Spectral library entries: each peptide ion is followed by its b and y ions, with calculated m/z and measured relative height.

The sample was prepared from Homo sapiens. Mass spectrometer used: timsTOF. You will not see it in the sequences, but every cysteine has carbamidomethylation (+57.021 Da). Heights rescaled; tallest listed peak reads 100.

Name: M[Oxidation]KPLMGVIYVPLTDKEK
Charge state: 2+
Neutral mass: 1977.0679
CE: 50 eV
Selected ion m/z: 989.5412
  m/z 276.138 (91) b2
  m/z 373.190 (80) b3
  m/z 486.274 (59) b4
  m/z 617.315 (58) b5
  m/z 620.325 (70) y5
  m/z 674.336 (88) b6
  m/z 733.409 (71) y6
  m/z 773.405 (100) b7
  m/z 830.462 (68) y7
  m/z 886.489 (33) b8
  m/z 929.530 (63) y8
  m/z 1148.621 (49) b10
  m/z 1205.678 (57) y10
  m/z 1245.673 (74) b11
  m/z 1361.767 (74) y12
  m/z 1492.808 (41) y13
//

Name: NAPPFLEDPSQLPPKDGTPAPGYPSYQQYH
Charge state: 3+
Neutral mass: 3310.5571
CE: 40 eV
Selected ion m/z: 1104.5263
  m/z 283.140 (46) b3
  m/z 769.388 (52) b7
  m/z 816.425 (77) b15^2
  m/z 873.938 (88) b16^2
  m/z 884.415 (28) b8
  m/z 1001.968 (100) y18^2
  m/z 1214.582 (89) y22^2
//

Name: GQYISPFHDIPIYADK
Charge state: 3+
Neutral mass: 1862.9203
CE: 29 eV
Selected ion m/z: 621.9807
  m/z 349.151 (15) b3
  m/z 536.277 (26) y9^2
  m/z 658.338 (79) y11^2
  m/z 701.854 (100) y12^2
  m/z 706.377 (28) y6
  m/z 758.396 (31) y13^2
  m/z 839.927 (41) y14^2
  m/z 934.488 (8) y8
  m/z 1071.547 (39) y9
//

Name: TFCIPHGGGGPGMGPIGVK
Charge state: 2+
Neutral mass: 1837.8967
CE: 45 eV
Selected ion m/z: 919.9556
  m/z 409.154 (82) b3
  m/z 522.238 (54) b4
  m/z 570.361 (73) y6
  m/z 756.350 (39) b6
  m/z 813.371 (100) b7
  m/z 855.476 (29) y9
  m/z 1269.550 (30) b13
  m/z 1317.673 (36) y15
  m/z 1536.709 (36) b16
//

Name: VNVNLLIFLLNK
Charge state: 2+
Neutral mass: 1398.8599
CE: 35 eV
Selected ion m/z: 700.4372
  m/z 214.119 (28) b2
  m/z 261.156 (29) y2
  m/z 313.187 (78) b3
  m/z 374.240 (59) y3
  m/z 487.324 (81) y4
  m/z 540.314 (54) b5
  m/z 634.392 (36) y5
  m/z 653.398 (25) b6
  m/z 747.476 (54) y6
  m/z 766.482 (22) b7
  m/z 860.560 (51) y7
  m/z 913.551 (22) b8
  m/z 973.644 (30) y8
  m/z 1087.687 (46) y9
  m/z 1186.756 (100) y10
//

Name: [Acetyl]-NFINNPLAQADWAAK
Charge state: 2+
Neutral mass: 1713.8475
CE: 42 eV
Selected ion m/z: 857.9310
  m/z 475.266 (100) y4
  m/z 590.293 (68) y5
  m/z 661.330 (47) y6
  m/z 789.389 (46) y7
  m/z 855.436 (85) b7
  m/z 860.426 (20) y8
  m/z 973.510 (68) y9
  m/z 1070.563 (16) y10
  m/z 1184.606 (39) y11
  m/z 1298.649 (86) y12
  m/z 1411.733 (47) y13
//

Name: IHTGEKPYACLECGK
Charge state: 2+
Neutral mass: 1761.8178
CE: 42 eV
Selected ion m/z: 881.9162
  m/z 538.262 (100) b5
  m/z 606.292 (72) y5
  m/z 666.357 (64) b6
  m/z 766.322 (73) y6
  m/z 837.359 (62) y7
  m/z 1097.475 (85) y9
  m/z 1399.667 (13) b12
//

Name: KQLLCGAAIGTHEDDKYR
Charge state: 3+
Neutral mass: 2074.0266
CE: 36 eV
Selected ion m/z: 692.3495
  m/z 257.161 (23) b2
  m/z 338.182 (19) y2
  m/z 370.245 (54) b3
  m/z 386.213 (23) b7^2
  m/z 466.277 (45) y3
  m/z 478.273 (22) b9^2
  m/z 481.720 (75) y7^2
  m/z 483.329 (67) b4
  m/z 532.244 (32) y8^2
  m/z 560.755 (100) y9^2
  m/z 581.304 (59) y4
  m/z 617.297 (23) y10^2
  m/z 625.837 (40) b12^2
  m/z 643.360 (3) b5
  m/z 652.815 (54) y11^2
  m/z 688.334 (41) y12^2
  m/z 690.359 (44) b13^2
  m/z 696.331 (24) y5
  m/z 700.381 (38) b6
  m/z 716.844 (36) y13^2
  m/z 747.872 (15) b14^2
  m/z 771.418 (48) b7
  m/z 796.860 (83) y14^2
  m/z 805.386 (31) b15^2
  m/z 825.374 (76) y6
  m/z 842.455 (58) b8
  m/z 853.402 (93) y15^2
  m/z 909.944 (53) y16^2
  m/z 955.539 (19) b9
  m/z 962.433 (72) y7
  m/z 973.973 (26) y17^2
  m/z 1012.561 (27) b10
  m/z 1063.480 (18) y8
  m/z 1113.609 (12) b11
  m/z 1120.502 (60) y9
  m/z 1233.586 (20) y10
  m/z 1304.623 (22) y11
  m/z 1432.682 (19) y13
//

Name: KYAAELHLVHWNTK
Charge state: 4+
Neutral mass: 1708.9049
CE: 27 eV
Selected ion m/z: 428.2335
  m/z 248.160 (36) y2
  m/z 292.166 (26) b2
  m/z 343.174 (65) y5^2
  m/z 362.203 (61) y3
  m/z 363.203 (36) b3
  m/z 392.709 (49) y6^2
  m/z 407.216 (39) b7^2
  m/z 434.240 (41) b4
  m/z 449.251 (53) y7^2
  m/z 513.293 (38) b9^2
  m/z 517.780 (100) y8^2
  m/z 548.283 (39) y4
  m/z 563.282 (56) b5
  m/z 574.322 (29) y9^2
  m/z 581.822 (27) b10^2
  m/z 638.844 (57) y10^2
  m/z 674.362 (25) y11^2
  m/z 674.862 (32) b11^2
  m/z 676.366 (18) b6
  m/z 685.342 (60) y5
  m/z 709.881 (54) y12^2
  m/z 784.410 (59) y6
  m/z 813.425 (31) b7
  m/z 897.494 (25) y7
  m/z 926.509 (29) b8
  m/z 1025.578 (29) b9
  m/z 1034.553 (36) y8
  m/z 1162.637 (9) b10
//

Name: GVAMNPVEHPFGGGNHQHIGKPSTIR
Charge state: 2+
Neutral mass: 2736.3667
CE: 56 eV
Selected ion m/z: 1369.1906
  m/z 669.339 (100) b7
  m/z 758.452 (98) y7
  m/z 798.381 (84) b8
  m/z 935.440 (20) b9
  m/z 1008.595 (73) y9
//

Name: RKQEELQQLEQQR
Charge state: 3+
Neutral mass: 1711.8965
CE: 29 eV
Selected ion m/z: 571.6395
  m/z 392.719 (43) b6^2
  m/z 431.236 (39) y3
  m/z 456.749 (34) b7^2
  m/z 465.244 (52) y7^2
  m/z 520.778 (36) b8^2
  m/z 542.305 (36) b4
  m/z 560.279 (67) y4
  m/z 577.320 (37) b9^2
  m/z 671.347 (46) b5
  m/z 673.363 (100) y5
  m/z 705.870 (46) b11^2
  m/z 769.900 (41) b12^2
  m/z 784.431 (40) b6
  m/z 801.421 (88) y6
  m/z 912.490 (34) b7
  m/z 929.480 (26) y7
  m/z 1040.548 (26) b8
//